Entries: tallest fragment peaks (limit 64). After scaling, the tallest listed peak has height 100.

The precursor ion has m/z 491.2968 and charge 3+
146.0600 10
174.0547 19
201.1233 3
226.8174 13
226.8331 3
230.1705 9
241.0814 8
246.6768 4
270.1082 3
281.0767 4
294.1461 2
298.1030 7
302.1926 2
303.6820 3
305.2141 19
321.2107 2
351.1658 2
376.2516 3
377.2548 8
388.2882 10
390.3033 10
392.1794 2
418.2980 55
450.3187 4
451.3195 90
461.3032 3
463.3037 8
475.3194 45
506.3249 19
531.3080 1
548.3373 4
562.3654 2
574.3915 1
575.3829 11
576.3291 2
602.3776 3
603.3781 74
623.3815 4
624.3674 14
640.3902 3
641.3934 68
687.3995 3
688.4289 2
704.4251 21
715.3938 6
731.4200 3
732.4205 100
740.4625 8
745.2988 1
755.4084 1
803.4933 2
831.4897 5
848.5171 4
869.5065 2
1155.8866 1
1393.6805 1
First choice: [TMTpro]-LGQEVW[Trp->Kynurenin]K[TMTpro]
How sure: high
Other candidates: none in contention
PTMs: a TMTpro tag on the N-terminus, oxidation to kynurenine on W6 and a TMTpro tag on K7
Formula: C55[13C]14H112N12[15N]4O18
Precursor error: -0.4 ppm
Matched intensity: 74%
Cleavages seen: 6 of 6
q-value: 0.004
Observed mass: 1470.869 Da
Peak assignments: 305.2141 [intact tag] | 390.3033 [a1] | 418.2980 [b1] | 451.3195 [y1] | 475.3194 [b2] | 575.3829 [a3] | 603.3781 [b3] | 623.3815 [y2-H2O] | 624.3674 [y2-NH3] | 641.3934 [y2] | 704.4251 [a4] | 715.3938 [b4-NH3] | 732.4205 [b4] | 740.4625 [y3] | 803.4933 [a5] | 831.4897 [b5] | 869.5065 [y4]

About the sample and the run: Digestion of the proteins employed trypsin. Data were collected on Orbitrap Fusion Lumos.